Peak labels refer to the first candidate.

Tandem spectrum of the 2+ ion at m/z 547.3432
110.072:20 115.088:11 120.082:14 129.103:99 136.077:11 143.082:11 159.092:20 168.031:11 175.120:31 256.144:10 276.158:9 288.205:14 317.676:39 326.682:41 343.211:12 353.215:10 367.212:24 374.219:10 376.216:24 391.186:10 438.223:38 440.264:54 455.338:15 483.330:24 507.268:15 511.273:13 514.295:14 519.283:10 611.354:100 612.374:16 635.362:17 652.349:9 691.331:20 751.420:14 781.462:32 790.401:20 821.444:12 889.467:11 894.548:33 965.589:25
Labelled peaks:
611.354 y5
894.548 y8
781.462 y7
175.120 y1
965.589 y9
483.330 b5
455.338 a5
514.295 y4
288.205 y2
353.215 b4-NH3
Interpretation: KALGIPPEIR, probability 0.99
Mods: none
Formula: C50H88N14O13
Mass error: +5.8 ppm
Intensity explained: 32%
Bonds covered: 7 of 9
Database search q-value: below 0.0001
Order taken from the database: G4-I5, P7-E8
Further peaks fit a co-eluting peptide: RGSHITVVVGDKKED [z=3] - y3 391.186, b4 438.223, y4 519.283, y6 691.331, y7 790.401, y8 889.467

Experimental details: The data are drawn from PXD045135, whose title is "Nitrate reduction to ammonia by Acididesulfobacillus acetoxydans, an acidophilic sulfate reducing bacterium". Biological source: Acididesulfobacillus acetoxydans. The proteins were cleaved with trypsin. Fragment spectra were generated by HCD and measured on Orbitrap Exploris 480.